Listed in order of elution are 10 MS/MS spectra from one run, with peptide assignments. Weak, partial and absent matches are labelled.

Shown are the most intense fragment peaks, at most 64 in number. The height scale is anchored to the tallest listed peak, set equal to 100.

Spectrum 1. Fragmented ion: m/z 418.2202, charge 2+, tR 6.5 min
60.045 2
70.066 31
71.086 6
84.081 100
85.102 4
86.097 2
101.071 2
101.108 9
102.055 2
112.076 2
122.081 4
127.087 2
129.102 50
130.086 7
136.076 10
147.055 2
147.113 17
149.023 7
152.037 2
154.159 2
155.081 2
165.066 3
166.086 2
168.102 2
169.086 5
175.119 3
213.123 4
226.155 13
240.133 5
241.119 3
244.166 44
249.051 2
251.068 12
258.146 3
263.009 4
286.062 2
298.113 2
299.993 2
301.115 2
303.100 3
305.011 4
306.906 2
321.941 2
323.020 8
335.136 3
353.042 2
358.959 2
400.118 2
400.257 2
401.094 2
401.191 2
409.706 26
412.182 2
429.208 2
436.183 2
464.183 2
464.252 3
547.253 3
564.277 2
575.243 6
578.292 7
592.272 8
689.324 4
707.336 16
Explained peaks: immonium P = 70.066 | immonium K-NH3 = 84.081 | a1 = 101.108 | immonium E = 102.055 | y1-H2O = 129.102 | y1-NH3 = 130.086 | immonium Y = 136.076 | y1 = 147.113 | y2-H2O = 226.155 | b2-H2O = 240.133 | b2-NH3 = 241.119 | y2 = 244.166 | b2 = 258.146 | internal ENG = 301.115 | internal NGY = 335.136 | precursor-NH3²⁺ = 409.706 | b4-NH3 = 412.182 | b4 = 429.208 | y4 = 464.252 | a5 = 564.277 | b5-NH3 = 575.243 | y5 = 578.292 | b5 = 592.272 | b6 = 689.324 | y6 = 707.336
Rank 1: KENGYPK
Estimated confidence: confident, 99%
Modifications: none; Molecular formula: C37H58N10O12; Share of listed intensity explained: 76%; Observed mass: 834.426 Da; Order not shown by the fragments: none

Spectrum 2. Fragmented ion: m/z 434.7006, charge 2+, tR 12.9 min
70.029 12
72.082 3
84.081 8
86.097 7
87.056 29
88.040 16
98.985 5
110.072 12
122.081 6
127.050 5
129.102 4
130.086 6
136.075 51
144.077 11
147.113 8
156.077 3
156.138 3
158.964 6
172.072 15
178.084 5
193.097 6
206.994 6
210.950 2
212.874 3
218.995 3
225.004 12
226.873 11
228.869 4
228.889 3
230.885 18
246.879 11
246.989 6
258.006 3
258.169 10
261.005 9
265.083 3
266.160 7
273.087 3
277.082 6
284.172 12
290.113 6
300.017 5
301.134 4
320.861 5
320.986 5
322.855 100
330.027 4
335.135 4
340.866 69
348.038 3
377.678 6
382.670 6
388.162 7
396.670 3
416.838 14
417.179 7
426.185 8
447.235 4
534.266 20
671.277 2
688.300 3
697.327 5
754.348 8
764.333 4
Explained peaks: immonium K-NH3 = 84.081 | a1 = 87.056 | immonium H = 110.072 | y1-H2O = 129.102 | y1-NH3 = 130.086 | immonium Y = 136.075 | a2 = 144.077 | y1 = 147.113 | b2 = 172.072 | y2-H2O = 266.160 | y2 = 284.172 | b3 = 335.135 | y6²⁺ = 377.678 | internal SYH = 388.162 | precursor-NH3²⁺ = 426.185 | y3 = 447.235 | y4 = 534.266 | y5 = 697.327 | y6 = 754.348
Rank 1: NGYSYHK
Estimated confidence: confident, 99%
Modifications: none; Molecular formula: C39H53N11O12; Share of listed intensity explained: 34%; Observed mass: 867.387 Da; Order not shown by the fragments: none

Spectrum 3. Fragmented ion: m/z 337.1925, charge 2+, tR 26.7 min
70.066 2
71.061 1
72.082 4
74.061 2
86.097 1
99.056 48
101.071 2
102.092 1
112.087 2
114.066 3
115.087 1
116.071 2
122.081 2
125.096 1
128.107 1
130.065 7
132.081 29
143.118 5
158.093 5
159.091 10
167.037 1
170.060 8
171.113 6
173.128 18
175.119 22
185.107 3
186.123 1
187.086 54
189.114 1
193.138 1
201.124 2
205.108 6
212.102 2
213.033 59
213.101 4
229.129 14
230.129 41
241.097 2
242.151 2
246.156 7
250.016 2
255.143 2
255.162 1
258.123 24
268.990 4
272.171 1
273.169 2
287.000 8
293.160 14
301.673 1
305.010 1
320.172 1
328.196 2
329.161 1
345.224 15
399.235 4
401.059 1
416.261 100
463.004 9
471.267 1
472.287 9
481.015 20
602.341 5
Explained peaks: -
Rank 1: unknown
Observed mass: 672.370 Da

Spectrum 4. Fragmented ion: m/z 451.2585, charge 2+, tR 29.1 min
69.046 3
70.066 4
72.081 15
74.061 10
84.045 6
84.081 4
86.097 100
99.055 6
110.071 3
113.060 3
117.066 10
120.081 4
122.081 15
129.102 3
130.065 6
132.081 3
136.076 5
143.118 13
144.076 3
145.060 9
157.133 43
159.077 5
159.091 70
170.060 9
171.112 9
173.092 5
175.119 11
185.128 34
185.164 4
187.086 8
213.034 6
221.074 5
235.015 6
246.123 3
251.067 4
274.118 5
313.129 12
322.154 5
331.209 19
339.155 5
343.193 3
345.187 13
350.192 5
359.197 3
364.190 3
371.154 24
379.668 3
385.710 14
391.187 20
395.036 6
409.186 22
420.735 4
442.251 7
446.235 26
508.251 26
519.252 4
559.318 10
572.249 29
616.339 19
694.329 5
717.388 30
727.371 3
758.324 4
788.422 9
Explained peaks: immonium V = 72.081 | immonium T = 74.061 | immonium L/I = 86.097 | internal GL-CO = 143.118 | a2 = 157.133 | internal TG = 159.077 | internal GL = 171.112 | internal AT = 173.092 | y1 = 175.119 | b2 = 185.128 | y3 = 331.209 | b4 = 343.193 | y7-H2O²⁺ = 350.192 | y7²⁺ = 359.197 | y8-H2O²⁺ = 385.710 | precursor-H2O²⁺ = 442.251 | y4 = 446.235 | y5 = 559.318 | y6 = 616.339 | y7 = 717.388 | y8 = 788.422
Rank 1: LATGLDGVR
Estimated confidence: confident, 99%
Modifications: none; Molecular formula: C38H68N12O13; Share of listed intensity explained: 50%; Observed mass: 900.502 Da; Order not shown by the fragments: G7-V8

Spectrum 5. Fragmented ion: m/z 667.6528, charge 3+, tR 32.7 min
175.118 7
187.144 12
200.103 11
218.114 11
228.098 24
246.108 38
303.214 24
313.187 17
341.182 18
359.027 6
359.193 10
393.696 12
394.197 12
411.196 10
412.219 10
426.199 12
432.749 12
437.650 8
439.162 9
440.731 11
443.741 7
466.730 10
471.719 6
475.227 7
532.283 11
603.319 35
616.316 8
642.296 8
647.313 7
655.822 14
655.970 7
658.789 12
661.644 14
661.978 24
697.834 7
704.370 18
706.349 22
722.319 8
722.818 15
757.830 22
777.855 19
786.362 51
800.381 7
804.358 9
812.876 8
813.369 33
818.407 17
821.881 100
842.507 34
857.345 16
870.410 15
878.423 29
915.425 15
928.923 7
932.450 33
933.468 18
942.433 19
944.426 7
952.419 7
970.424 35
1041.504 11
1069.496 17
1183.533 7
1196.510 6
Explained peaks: y1 = 175.118 | b3-H2O = 341.182 | b3 = 359.193 | b7-NH3²⁺ = 393.696 | b7-NH3²⁺+i = 394.197 | b4-H2O = 412.219 | b8²⁺ = 466.730 | y10-H2O²⁺ = 647.313 | precursor-H2O³⁺ = 661.644 | precursor-NH3³⁺ = 661.978 | y12-NH3²⁺ = 777.855 | y12²⁺ = 786.362 | y6 = 804.358 | y13-H2O²⁺ = 812.876 | y13-NH3²⁺ = 813.369 | y13²⁺ = 821.881 | b8-NH3 = 915.425 | b8 = 932.450 | a9 = 1041.504 | b9 = 1069.496
Rank 1: TEKAMELEHKDFETHR
Estimated confidence: likely, 80%
Observed mass: 1999.937 Da

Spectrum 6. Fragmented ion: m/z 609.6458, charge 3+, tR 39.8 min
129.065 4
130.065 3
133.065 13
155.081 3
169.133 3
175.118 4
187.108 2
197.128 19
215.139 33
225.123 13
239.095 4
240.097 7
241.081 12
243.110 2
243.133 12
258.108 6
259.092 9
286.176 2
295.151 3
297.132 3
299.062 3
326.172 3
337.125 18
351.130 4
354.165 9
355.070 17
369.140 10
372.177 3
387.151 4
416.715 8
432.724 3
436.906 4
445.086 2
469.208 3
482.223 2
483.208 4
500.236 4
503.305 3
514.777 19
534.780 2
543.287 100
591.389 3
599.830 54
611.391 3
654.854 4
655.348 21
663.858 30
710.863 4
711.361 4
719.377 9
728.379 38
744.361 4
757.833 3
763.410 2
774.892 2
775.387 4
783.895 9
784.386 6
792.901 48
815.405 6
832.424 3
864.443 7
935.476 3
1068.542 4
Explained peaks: internal GP = 155.081 | internal PV-CO = 169.133 | y1 = 175.118 | internal PV = 197.128 | a2 = 215.139 | b2-H2O = 225.123 | internal EQ-H2O = 240.097 | internal EE-H2O = 241.081 | b2 = 243.133 | internal EQ = 258.108 | internal EE = 259.092 | b3-H2O = 354.165 | internal EEQ-H2O = 369.140 | b3 = 372.177 | internal EEQ = 387.151 | y7²⁺ = 416.715 | b4-H2O = 483.208 | internal LEEQ = 500.236 | y4 = 503.305 | y9²⁺ = 514.777 | y10²⁺ = 543.287 | y11²⁺ = 599.830 | y12-H2O²⁺ = 654.854 | y12-NH3²⁺ = 655.348 | y12²⁺ = 663.858 | y13-H2O²⁺ = 719.377 | y13²⁺ = 728.379 | y6-NH3 = 744.361 | y14-H2O²⁺ = 783.895 | y14-NH3²⁺ = 784.386 | y14²⁺ = 792.901 | y7-NH3 = 815.405 | y7 = 832.424 | y10-NH3 = 1068.542
Rank 1: ELEEQLGPVAEETRAR
Estimated confidence: confident, 99%
Modifications: none; Molecular formula: C76H127N23O29; Share of listed intensity explained: 80%; Observed mass: 1825.916 Da; Order not shown by the fragments: E1-L2, P8-V9, A10-E12, T13-A15

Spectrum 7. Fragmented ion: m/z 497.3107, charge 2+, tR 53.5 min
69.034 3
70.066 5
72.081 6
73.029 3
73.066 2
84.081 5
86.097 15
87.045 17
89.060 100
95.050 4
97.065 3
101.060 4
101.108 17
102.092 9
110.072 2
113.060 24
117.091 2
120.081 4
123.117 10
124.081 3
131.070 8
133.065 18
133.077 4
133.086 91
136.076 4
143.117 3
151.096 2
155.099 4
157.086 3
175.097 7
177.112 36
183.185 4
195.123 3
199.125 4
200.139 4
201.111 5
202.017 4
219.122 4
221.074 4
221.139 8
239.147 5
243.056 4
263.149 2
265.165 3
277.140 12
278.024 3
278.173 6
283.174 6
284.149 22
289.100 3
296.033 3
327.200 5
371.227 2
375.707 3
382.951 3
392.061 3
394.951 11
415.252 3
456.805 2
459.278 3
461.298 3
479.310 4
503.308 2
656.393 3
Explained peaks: -
Rank 1: unknown
Observed mass: 992.607 Da

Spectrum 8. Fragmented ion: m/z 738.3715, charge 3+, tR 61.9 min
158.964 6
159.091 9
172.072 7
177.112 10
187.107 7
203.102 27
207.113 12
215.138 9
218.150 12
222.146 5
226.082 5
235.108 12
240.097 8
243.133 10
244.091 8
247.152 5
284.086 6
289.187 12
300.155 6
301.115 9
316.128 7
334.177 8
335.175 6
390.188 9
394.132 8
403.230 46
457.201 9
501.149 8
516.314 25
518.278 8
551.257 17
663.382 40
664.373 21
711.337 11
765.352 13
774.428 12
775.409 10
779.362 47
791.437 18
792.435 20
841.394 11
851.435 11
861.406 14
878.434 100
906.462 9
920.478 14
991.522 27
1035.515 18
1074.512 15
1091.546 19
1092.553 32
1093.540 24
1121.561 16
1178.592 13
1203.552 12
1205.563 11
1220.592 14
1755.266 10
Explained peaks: -
Rank 1: unassigned
Observed mass: 2212.093 Da

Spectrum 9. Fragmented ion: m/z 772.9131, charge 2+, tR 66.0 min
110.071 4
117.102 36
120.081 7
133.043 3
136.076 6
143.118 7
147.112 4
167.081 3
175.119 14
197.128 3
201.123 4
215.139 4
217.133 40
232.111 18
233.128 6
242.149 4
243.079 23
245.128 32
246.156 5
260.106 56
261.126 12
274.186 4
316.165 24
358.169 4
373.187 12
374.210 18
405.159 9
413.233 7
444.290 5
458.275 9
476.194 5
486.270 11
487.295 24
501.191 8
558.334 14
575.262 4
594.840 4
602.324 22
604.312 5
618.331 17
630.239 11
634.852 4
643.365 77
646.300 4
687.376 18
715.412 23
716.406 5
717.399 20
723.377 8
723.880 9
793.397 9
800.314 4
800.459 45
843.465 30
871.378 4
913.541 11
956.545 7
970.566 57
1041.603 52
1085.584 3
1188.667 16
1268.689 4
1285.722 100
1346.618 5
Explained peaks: immonium F = 120.081 | immonium C(cam) = 133.043 | y1 = 175.119 | internal PF-CO = 217.133 | a2 = 232.111 | internal AGI = 242.149 | internal PF = 245.128 | b2 = 260.106 | y2 = 274.186 | internal PFA = 316.165 | internal PFAG = 373.187 | internal C[+57.0215]PF = 405.159 | y4 = 444.290 | internal C[+57.0215]PFA = 476.194 | internal PFAGI = 486.270 | y5 = 558.334 | b5 = 575.262 | y11²⁺ = 594.840 | y12-NH3²⁺ = 634.852 | y12²⁺ = 643.365 | y6 = 687.376 | y13²⁺ = 723.377 | y13²⁺+i = 723.880 | y7 = 800.459 | y8 = 913.541 | y9 = 970.566 | y10 = 1041.603 | y11 = 1188.667 | y12-NH3 = 1268.689 | y12 = 1285.722
Rank 1: VC[+57.0215]PFAGILENGIVR
Estimated confidence: confident, 99%
Modifications: carbamidomethylation on C2; Molecular formula: C69H113N19O19S; Share of listed intensity explained: 65%; Observed mass: 1543.812 Da; Order not shown by the fragments: G11-I12

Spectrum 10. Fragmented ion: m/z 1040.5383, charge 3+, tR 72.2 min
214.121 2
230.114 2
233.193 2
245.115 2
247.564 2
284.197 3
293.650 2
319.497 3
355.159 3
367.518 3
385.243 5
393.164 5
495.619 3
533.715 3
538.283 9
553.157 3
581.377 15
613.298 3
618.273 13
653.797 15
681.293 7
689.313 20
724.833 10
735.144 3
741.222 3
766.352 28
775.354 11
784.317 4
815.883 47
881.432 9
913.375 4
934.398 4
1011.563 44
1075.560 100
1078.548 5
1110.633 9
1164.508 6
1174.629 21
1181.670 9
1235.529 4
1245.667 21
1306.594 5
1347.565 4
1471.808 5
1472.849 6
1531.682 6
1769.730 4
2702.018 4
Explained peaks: b3 = 284.197 | b4 = 385.243 | y9²⁺ = 538.283 | y5 = 581.377 | y9-CH4SO = 1011.563 | y9 = 1075.560 | y10-CH4SO = 1110.633 | b11 = 1164.508 | y10 = 1174.629 | y11-CH4SO = 1181.670 | y11 = 1245.667 | b13 = 1306.594 | b16-H2O = 1531.682
Rank 1: AVLTM[+15.9949]DETGTEAAAATVLLAVPYSM[+15.9949]PPIVR
Estimated confidence: probable, 90%
Modifications: oxidation on M5 and oxidation on M25; Molecular formula: C137H227N33O45S2; Share of listed intensity explained: 51%; Observed mass: 3118.593 Da; Order not shown by the fragments: A1-L3, M5-E11, A14-L19, P22-M25, P26-R30

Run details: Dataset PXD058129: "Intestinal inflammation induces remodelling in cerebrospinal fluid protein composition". The sample originates from Mus musculus. Conditions of this sample: material: cerebrospinal fluid; extract: ENRICH-iST bead enrichment. Digested with trypsin. Instrument | Q Exactive.